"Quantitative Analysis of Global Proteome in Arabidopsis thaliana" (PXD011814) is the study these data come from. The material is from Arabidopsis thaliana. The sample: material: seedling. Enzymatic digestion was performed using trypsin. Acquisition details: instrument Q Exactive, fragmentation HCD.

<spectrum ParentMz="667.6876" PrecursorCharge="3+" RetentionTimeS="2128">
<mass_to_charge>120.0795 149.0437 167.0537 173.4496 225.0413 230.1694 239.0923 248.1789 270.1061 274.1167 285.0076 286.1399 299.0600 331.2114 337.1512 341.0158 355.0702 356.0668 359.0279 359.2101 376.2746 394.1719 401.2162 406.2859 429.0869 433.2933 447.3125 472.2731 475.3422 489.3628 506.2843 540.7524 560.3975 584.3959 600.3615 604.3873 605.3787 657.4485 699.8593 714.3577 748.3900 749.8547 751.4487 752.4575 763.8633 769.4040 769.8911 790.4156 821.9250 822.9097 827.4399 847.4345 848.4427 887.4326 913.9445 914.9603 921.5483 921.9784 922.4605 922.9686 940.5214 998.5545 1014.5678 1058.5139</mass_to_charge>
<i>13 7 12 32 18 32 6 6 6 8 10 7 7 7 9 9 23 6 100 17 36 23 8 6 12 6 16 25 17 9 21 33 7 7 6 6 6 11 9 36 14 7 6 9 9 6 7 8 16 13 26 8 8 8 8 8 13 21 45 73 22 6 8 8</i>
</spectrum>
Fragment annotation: y1 at 376.27, y2 at 475.34, y3 at 604.39, y4 at 751.45, y6 at 921.55, y10²⁺ at 699.86, y11²⁺ at 748.39, y12²⁺ at 821.93, b1 at 359.21, b2 at 506.28, a1 at 331.21, Imm-F at 120.08, intact tag at 230.17
Likeliest peptide: (tmt)-EFPWGPDGLFEVK(tmt) plus a sodium ion in place of a proton (+21.982 Da), site not determined
Assignment confidence: 90%
Other candidates: none